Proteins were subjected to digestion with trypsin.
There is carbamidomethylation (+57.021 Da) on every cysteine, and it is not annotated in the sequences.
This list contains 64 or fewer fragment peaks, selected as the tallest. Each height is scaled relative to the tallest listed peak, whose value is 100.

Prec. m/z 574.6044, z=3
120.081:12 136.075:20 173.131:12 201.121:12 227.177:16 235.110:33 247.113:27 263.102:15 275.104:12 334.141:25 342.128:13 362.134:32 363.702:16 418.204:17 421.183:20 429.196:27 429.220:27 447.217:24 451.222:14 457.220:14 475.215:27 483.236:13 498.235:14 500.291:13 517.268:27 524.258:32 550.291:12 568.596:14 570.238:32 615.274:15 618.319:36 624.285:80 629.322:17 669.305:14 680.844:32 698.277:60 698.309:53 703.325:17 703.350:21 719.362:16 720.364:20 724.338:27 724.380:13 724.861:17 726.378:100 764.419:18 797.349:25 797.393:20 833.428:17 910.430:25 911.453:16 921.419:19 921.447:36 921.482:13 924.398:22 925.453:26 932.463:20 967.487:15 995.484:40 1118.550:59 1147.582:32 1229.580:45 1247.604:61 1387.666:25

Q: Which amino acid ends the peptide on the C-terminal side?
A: K = lysine.

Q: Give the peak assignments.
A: 136.08 -> Y immonium; 275.10 -> b2; 334.14 -> a3; 362.13 -> b3; 421.18 -> y3; 447.22 -> y7-NH3^2+; 475.22 -> b4; 483.24 -> y12^3+; 524.26 -> y8^2+; 568.60 -> precursor-H2O^3+; 624.29 -> y10^2+; 680.84 -> y11^2+; 797.35 -> y6; 910.43 -> y7; 925.45 -> b8; 1118.55 -> y9; 1229.58 -> y10-H2O; 1247.60 -> y10

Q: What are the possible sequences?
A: (pyro)-QYSLEAHLVNYNCK
Assignment confidence: very strong, 99%